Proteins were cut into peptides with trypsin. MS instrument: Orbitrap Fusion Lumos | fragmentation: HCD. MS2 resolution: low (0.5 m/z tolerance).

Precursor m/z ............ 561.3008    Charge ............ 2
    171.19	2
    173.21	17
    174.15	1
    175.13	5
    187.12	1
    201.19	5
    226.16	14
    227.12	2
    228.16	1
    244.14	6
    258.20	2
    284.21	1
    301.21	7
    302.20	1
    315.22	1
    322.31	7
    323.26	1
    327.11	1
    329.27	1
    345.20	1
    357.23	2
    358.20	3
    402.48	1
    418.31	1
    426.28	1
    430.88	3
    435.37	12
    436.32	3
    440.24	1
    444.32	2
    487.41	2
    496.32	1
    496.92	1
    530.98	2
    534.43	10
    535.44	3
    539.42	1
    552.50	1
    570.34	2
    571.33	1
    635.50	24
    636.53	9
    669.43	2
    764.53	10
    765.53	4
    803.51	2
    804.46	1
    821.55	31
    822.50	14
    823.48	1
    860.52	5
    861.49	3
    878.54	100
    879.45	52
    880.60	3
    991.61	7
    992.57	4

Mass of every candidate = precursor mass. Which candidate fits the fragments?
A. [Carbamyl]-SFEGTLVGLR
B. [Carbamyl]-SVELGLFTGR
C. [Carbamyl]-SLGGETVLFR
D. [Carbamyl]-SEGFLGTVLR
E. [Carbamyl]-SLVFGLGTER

C: [Carbamyl]-SLGGETVLFR. The b and y ion matches total 7 for A, 3 for B, 14 for C, 4 for D and 5 for E.

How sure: strong
Assignments: y1 175.13, b2-H2O 226.16, b2 244.14, b3 301.21, y2 322.31, b4 358.20, y8-H2O 2+ 430.88, y3 435.37, y3 13C 436.32, y4 534.43, y4 13C 535.44, b6-H2O 570.34, b6-H2O 13C 571.33, y5 635.50, y5 13C 636.53, y6 764.53, y6 13C 765.53, y7 821.55, y7 13C 822.50, y8-H2O 860.52, y8 878.54, y8 13C 879.45, y9 991.61, y9 13C 992.57